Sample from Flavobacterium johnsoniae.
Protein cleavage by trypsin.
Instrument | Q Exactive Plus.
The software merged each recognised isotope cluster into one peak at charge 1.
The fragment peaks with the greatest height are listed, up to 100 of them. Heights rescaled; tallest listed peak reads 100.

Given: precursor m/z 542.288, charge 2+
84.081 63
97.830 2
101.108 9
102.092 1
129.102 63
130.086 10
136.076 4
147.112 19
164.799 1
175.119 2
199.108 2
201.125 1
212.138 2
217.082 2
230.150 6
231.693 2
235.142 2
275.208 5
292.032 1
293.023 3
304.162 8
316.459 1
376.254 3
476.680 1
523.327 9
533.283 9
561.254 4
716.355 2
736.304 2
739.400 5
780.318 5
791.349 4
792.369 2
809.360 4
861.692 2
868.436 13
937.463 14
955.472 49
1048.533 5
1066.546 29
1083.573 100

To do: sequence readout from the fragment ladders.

From precursor m/z 542.288 and charge 2+, the neutral mass comes to 1082.561 Da.

y fragments, read from the C-terminus, starting with one water and one proton (19.018):
y1 147.112: +128.094 = K
y2 275.208: +128.096 = K
y3 376.254: +101.046 = T
y4 523.327: +147.073 = F
y6 739.400: +216.073 = a mass that would fit D + T, or E + S
y7 868.436: +129.036 = E
y8 955.472: +87.036 = S
Remaining mass between the last y ion and MH+: 128.10 = K

Start at 1.007 (a proton) and follow the b series from the N-terminus:
b 561.254: +560.247 = a gap, not read here
b 809.360: +248.106 = a mass that would fit F + T
b 937.463: +128.103 = K
From: last b ion; to: whole peptide (MH+ - H2O); difference: 128.10 = K

That gives KSE(216.073 Da)FTKK; these steps do not settle the rest.

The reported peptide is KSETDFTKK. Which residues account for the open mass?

TD accounts for the 216.073 gap (calc. 216.075).
Calculated mass 1082.561 Da; observed 1082.561 Da.

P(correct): 0.99
Fragment ions: [(84.081, "imm. K-NH3"), (101.108, "a1"), (129.102, "y1-H2O"), (130.086, "y1-NH3"), (147.112, "y1"), (199.108, "b2-NH3"), (275.208, "y2"), (376.254, "y3"), (523.327, "y4"), (533.283, "p-H2O^2"), (561.254, "b5"), (739.400, "y6"), (791.349, "b7-H2O"), (809.360, "b7"), (868.436, "y7"), (937.463, "b8"), (955.472, "y8"), (1083.573, "p")]